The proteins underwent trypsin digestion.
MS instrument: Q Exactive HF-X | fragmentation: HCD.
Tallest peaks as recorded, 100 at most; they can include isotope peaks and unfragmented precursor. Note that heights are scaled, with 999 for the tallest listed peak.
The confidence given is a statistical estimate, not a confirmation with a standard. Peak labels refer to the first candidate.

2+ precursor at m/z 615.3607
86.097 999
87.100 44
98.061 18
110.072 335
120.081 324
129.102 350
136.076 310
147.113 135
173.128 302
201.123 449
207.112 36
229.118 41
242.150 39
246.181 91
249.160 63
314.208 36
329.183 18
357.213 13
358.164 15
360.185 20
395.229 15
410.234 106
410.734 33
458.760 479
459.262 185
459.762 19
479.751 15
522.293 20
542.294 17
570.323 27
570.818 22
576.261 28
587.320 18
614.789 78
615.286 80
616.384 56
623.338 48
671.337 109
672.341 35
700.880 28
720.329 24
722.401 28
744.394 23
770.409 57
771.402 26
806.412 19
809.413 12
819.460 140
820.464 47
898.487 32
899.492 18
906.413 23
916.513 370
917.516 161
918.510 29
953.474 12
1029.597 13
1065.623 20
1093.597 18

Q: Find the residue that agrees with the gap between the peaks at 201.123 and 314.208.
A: That is a gap of 113.085, so it matches leucine or isoleucine (L/I) (residue mass 113.084).

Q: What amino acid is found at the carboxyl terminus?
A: K, that is, lysine.

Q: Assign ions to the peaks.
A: 86.097 [immonium L/I], 458.760 [y(8)^2], 201.123 [b(2)], 916.513 [y(8)], 129.102 [y(1)-H2O], 120.081 [immonium F], 173.128 [a(2)], 459.262 [y(8)^2+i], 917.516 [y(8)+i], 819.460 [y(7)], 147.113 [y(1)], 671.337 [internal PPVTFE], 410.234 [y(7)^2], 246.181 [y(2)], 623.338 [y(5)], 820.464 [y(7)+i], 87.100 [immonium L/I+i], 229.118 [internal EV], 314.208 [b(3)], 672.341 [internal PPVTFE+i], 410.734 [y(7)^2+i], 722.401 [y(6)], 522.293 [y(4)], 459.762 [y(8)^2+2i], 542.294 [internal PPVTF], 395.229 [internal PPVT], 1029.597 [y(9)], 357.213 [y(3)-H2O]

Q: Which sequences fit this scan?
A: SLIPPVTFEVK, 0.99

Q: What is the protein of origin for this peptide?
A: Phosphatidylinositol 3,4,5-trisphosphate 5-phosphatase 1 (Inpp5d, Q9ES52), residues 297 to 307.

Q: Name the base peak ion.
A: Peak at m/z 86.097, assigned immonium L/I: the immonium ion of leucine or isoleucine.

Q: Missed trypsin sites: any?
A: None were missed.